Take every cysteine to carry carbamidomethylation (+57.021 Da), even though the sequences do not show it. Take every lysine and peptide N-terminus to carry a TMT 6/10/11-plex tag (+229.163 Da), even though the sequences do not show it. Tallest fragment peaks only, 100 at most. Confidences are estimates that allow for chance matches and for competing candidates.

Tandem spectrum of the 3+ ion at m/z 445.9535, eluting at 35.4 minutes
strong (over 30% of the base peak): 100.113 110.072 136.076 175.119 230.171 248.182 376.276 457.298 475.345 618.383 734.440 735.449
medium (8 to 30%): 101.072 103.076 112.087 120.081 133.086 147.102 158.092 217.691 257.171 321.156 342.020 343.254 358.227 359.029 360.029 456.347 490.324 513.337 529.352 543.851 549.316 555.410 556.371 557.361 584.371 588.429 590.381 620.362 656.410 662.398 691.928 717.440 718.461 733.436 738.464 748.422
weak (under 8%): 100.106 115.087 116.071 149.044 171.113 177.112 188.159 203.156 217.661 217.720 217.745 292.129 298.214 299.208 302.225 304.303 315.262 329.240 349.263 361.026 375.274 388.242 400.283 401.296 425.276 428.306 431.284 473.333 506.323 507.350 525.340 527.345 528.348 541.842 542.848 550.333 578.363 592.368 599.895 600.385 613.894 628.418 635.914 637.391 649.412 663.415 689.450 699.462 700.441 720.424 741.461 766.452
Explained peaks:
mz,ion
376.276,y1+
136.076,imm Y
475.345,y2+
457.298,b2+
230.171,whole tag
748.422,b4+
620.362,b3+
588.429,y3+
358.227,b1+
101.072,imm Q
720.424,a4+
592.368,a3+
699.462,y4-NH3+
Candidate: QVYQIVK
Certainty: likely, 80%
Not ruled out: another sequence or form, long shot, 20%
Measured neutral mass: 1334.839 Da

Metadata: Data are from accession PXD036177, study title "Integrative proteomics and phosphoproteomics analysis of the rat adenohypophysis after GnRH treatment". This one is from Rattus norvegicus. The sample: material: adenohypophysis; multiplexed conditions: negative control and GnRH (gonadorelin) treated. For digestion, trypsin was used. Spectra from Q Exactive HF, fragmentation method HCD.